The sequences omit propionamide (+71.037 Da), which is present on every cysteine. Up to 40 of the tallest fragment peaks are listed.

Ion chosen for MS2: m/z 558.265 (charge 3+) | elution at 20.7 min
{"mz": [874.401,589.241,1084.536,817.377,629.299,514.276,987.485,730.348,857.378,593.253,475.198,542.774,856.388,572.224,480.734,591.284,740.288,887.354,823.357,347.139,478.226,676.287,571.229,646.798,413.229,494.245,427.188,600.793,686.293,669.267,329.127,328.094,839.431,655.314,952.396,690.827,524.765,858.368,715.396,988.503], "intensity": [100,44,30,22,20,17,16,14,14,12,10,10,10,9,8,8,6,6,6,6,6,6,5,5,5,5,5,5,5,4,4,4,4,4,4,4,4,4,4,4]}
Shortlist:
1. CTAQNPLGSTDTHTR [confident, 99%]
Elemental formula: C66H109N23O26S; Matched intensity: 78%; Bond coverage: 10 of 14; Protein's organism: Homo sapiens; Neutral mass: 1671.773 Da
Assigned peaks: 413.229 y3, 514.276 y4, 629.299 y5, 730.348 y6, 817.377 y7, 874.401 y8, 987.485 y9, 494.245 y9(2+), 1084.536 y10, 542.774 y10(2+), 347.139 b3, 475.198 b4, 589.241 b5, 686.293 b6, 856.388 b8, 857.378 y8-NH3, 591.284 y11-NH3(2+), 655.314 y12-NH3(2+), 690.827 y13-NH3(2+), 329.127 b3-H2O, 571.229 b5-H2O, 669.267 b6-NH3

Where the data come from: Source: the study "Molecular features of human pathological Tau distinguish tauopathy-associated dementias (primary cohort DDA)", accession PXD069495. Sampled organism(s): Homo sapiens. Sample conditions: material: cerebral cortex; clinical group: chronic traumatic encephalopathy; extract: sarkosyl-insoluble fraction. The peptides result from digestion with trypsin. Data were collected on timsTOF Pro.